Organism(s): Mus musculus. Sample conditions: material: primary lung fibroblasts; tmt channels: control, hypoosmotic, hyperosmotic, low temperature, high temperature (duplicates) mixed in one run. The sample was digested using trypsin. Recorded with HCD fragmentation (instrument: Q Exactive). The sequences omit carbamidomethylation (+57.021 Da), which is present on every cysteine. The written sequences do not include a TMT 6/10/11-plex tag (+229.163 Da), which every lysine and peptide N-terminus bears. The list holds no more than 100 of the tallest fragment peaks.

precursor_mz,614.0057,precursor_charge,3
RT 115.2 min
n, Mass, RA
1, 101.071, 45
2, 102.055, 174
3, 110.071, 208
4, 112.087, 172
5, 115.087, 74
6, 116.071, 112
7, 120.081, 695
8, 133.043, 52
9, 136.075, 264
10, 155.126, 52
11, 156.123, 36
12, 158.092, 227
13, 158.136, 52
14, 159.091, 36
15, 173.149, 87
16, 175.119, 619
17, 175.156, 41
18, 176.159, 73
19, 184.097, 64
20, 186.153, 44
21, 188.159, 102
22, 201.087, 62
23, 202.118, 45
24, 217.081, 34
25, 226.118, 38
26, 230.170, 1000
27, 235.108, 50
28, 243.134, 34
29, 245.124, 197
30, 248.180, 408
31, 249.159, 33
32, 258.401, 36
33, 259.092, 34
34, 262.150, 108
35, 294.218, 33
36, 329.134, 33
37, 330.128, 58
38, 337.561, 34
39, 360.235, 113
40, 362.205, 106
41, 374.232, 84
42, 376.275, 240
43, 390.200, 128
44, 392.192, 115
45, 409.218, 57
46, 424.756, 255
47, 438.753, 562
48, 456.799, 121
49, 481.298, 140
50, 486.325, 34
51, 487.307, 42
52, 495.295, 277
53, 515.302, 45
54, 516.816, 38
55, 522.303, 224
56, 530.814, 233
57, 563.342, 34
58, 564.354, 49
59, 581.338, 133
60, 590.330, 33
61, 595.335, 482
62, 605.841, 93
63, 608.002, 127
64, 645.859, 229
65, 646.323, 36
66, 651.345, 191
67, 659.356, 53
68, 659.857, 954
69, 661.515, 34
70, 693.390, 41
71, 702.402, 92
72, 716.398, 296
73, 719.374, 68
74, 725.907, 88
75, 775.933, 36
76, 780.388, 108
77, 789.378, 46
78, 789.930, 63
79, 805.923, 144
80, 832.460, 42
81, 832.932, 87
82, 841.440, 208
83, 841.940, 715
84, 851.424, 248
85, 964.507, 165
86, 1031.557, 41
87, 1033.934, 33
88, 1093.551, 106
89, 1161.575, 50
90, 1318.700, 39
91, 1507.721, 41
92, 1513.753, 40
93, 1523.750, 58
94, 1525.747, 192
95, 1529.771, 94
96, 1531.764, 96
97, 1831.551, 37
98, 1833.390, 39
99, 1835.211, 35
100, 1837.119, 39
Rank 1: CKEIAEELFSR 99%
Modified residues: only the fixed ones; Molecular formula: C75[13C]8H136N18[15N]2O24S; Calculated monoisotopic mass: 1838.9966 Da; Protein match: AMP deaminase 2 (Ampd2, Q9DBT5); Residues: 68-78
Assignments:
102.055	Imm-E
112.087	Imm-R-NH3
120.081	Imm-F
133.043	Imm-C(cam)
158.092	y1-NH3
175.119	y1
201.087	int AE
230.170	cleaved tag
235.108	int FS
243.134	int EI
245.124	y2-NH3
259.092	int EE
262.150	y2
330.128	int AEE
362.205	a1
374.232	b2++
390.200	b1
392.192	y3-NH3
409.218	y3
438.753	b3++
487.307	int KE
495.295	b4++
522.303	y4
530.814	b5++
595.335	b6++
608.002	p-H2O+++
651.345	y5
659.857	b7++
716.398	b8++
725.907	y10++
780.388	y6
789.930	b9++
851.424	y7
964.507	y8
1093.551	y9
1318.700	b7